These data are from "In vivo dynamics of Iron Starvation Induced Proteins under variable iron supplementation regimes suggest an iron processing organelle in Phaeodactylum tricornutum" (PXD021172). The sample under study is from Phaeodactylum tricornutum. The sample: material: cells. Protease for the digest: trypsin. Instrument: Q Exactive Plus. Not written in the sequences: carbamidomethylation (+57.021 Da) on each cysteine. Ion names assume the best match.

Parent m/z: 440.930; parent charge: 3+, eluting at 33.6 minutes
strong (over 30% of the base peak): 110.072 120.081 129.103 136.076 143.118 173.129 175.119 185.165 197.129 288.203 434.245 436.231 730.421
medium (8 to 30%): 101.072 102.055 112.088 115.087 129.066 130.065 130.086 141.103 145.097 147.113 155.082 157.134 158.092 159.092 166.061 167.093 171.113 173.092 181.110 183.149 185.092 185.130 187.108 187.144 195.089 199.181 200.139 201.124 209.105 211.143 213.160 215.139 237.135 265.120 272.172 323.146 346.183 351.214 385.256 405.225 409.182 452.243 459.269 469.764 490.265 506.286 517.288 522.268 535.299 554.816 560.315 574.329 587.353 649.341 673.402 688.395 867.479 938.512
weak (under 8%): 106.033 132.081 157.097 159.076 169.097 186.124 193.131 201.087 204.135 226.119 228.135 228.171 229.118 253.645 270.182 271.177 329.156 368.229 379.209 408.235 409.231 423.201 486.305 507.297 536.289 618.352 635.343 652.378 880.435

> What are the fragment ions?
175.119 y1+ +R
288.203 y2+ +L
574.329 y5+ +TNA
673.402 y6+ +V
730.421 y7+ +G
867.479 y8+ +H
434.245 y8++
938.512 y9+ +A
469.764 y9++
554.816 y11++ +GI
213.160 b2+ +LV
270.182 b3+ +G
517.288 b11++
158.092 y1-NH3+
271.177 y2-NH3+
185.165 a2+
379.209 int(GIAH)
110.072 immonium H
112.088 immonium R-NH3

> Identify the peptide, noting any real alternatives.
LVGIAHGVTNALR [99%]

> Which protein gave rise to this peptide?
Uncharacterized protein (PHATRDRAFT_48985, B7G940), residues 2054 to 2066.

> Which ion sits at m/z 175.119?
Ion y1+ is the peak at m/z 175.119: the last residue (R), charge 1+.

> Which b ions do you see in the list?
b2, b3 and b11.